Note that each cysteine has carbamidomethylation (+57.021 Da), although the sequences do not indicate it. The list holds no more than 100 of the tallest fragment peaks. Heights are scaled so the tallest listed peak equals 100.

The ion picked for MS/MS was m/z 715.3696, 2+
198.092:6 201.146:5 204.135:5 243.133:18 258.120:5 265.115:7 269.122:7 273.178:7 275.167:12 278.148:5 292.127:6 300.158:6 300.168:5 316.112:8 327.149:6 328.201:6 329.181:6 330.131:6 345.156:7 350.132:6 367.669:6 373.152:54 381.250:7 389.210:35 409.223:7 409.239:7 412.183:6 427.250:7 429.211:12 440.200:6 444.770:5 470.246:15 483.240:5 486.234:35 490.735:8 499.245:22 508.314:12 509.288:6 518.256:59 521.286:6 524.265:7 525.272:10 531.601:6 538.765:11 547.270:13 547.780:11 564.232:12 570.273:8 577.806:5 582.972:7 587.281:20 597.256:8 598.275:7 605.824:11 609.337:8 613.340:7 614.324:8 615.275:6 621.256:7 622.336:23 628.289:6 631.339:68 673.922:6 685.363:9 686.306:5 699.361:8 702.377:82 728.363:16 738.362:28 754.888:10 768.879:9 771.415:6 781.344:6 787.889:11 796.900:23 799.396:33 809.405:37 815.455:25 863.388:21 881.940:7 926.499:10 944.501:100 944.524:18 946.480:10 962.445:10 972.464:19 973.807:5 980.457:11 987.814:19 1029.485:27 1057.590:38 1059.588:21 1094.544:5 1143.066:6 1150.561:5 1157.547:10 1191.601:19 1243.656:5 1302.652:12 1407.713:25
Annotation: 204.135: y2 | 243.133: int IE | 275.167: y3 | 300.168: int WI | 345.156: a3 | 373.152: b3 | 389.210: y5 | 427.250: int IELA | 429.211: int WIE | 486.234: b4 | 518.256: y6 | 587.281: a5 | 597.256: b5-H2O | 613.340: y7-H2O | 614.324: y7-NH3 | 615.275: b5 | 622.336: y12 2+ | 631.339: y7 | 685.363: y8-NH3 | 702.377: y8 | 728.363: b6 | 799.396: b7 | 815.455: y9 | 926.499: y10-H2O | 944.501: y10 | 1057.590: y11 | 1243.656: y12
What it could be:
- DAWIELAIEGGAGK | firm, 99%
PTMs: none | Share of listed intensity explained: 49% | Bonds covered: 10 of 13 | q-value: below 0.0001 | Protein: Phosphate-binding protein (CCNA_01583, A0A0H3C9T4) | Protein's organism: Caulobacter vibrioides | Residues whose order the peaks leave open: D1-A2, G13-K14
Likely interfering peptide: EYVGHGHTVIVQSGAGLGAGYADDVYVK (4+), giving 508.314: y4 | 738.362: y6 | 809.405: y7 | 972.464: y8 | 980.457: b9 | 1029.485: y9 | 1157.547: y11

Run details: The sample material stems from Caulobacter vibrioides NA1000. The sample: strain: NA1000; material: whole cells. enzyme=trypsin. The data come from timsTOF Pro.